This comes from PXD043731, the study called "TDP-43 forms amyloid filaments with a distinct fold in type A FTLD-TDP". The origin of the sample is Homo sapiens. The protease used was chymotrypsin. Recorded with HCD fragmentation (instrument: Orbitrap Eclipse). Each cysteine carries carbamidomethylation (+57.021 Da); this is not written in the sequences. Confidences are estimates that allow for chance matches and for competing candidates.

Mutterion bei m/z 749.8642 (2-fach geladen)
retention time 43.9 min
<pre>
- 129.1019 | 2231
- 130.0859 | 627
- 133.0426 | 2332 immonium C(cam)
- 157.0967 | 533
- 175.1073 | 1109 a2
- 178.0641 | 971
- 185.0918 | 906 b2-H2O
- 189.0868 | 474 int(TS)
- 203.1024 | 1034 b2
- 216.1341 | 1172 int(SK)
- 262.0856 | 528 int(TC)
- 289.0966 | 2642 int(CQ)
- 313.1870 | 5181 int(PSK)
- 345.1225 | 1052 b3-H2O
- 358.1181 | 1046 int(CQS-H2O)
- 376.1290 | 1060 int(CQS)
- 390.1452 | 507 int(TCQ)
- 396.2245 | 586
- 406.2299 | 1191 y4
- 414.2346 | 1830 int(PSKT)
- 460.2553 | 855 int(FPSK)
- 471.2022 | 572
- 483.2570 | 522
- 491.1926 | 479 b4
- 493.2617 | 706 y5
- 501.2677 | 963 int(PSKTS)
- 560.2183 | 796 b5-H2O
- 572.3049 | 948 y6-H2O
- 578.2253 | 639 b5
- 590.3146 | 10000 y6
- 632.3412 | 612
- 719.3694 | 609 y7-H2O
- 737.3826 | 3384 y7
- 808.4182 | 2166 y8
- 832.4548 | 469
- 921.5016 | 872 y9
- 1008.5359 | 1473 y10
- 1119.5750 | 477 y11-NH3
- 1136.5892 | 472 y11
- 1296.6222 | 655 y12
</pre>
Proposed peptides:
* TTCQSIAFPSKTSA (99%)
Elemental formula: C63H103N17O23S; Theoretical neutral mass: 1497.7133 Da; Precursor error: +0.3 ppm; Intensity explained: 87%; Backbone bonds with an ion: 9 of 13; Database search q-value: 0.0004; Protein's organism: Homo sapiens; Termini: one end was not made by the enzyme